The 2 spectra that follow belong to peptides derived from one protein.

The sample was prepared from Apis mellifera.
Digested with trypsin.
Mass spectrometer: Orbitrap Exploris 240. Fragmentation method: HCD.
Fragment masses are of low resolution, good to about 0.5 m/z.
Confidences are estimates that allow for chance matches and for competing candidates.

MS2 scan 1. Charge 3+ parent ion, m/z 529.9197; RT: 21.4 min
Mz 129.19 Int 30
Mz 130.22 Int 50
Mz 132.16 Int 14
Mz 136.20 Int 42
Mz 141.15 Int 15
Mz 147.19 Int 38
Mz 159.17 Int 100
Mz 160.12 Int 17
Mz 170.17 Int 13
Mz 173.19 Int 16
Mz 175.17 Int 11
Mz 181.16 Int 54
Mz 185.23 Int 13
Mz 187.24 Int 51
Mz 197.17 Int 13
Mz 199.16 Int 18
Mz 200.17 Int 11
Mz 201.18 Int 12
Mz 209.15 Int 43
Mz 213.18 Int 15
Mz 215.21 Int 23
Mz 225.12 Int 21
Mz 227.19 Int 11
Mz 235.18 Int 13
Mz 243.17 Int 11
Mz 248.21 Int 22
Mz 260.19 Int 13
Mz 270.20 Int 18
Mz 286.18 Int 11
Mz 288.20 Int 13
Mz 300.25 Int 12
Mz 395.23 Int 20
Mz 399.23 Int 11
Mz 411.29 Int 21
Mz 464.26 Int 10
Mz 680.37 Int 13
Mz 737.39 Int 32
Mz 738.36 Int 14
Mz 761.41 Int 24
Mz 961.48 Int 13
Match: EPWTLSHGGPDYTK
Assignment confidence: 0.99
Peak assignments:
147.19	y1
248.21	y2
411.29	y3
680.37	y6
737.39	y7
961.48	y9
227.19	b2
129.19	y1-H2O
209.15	b2-H2O
395.23	b3-H2O
199.16	a2
136.20	imm Y
159.17	imm W
738.36	y7 13C

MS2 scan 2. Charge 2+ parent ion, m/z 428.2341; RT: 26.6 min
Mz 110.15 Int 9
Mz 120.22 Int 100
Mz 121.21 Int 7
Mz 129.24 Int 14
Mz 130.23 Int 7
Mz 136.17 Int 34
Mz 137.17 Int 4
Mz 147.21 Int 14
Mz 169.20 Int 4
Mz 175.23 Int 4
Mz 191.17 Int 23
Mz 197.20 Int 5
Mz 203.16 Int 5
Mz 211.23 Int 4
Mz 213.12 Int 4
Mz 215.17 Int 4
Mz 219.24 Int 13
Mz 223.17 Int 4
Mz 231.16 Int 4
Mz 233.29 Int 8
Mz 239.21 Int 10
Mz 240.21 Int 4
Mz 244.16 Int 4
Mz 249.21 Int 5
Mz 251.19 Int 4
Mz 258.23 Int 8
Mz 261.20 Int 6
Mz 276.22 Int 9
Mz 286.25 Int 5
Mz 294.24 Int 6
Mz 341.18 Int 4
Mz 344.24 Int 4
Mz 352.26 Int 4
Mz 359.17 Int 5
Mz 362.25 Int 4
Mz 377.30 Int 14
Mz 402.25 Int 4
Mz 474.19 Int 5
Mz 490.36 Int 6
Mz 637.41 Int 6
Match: FAFLTEK
Assignment confidence: 0.99
Peak assignments:
147.21	y1
276.22	y2
377.30	y3
490.36	y4
637.41	y5
219.24	b2
129.24	y1-H2O
258.23	y2-H2O
191.17	a2

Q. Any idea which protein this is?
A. Electron transfer flavoprotein-ubiquinone oxidoreductase (552343, A0A7M7R8Q0).

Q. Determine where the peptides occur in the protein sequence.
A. FAFLTEK (136-142), EPWTLSHGGPDYTK (471-484).

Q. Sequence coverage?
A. A total of 21 of 606 residues (3%).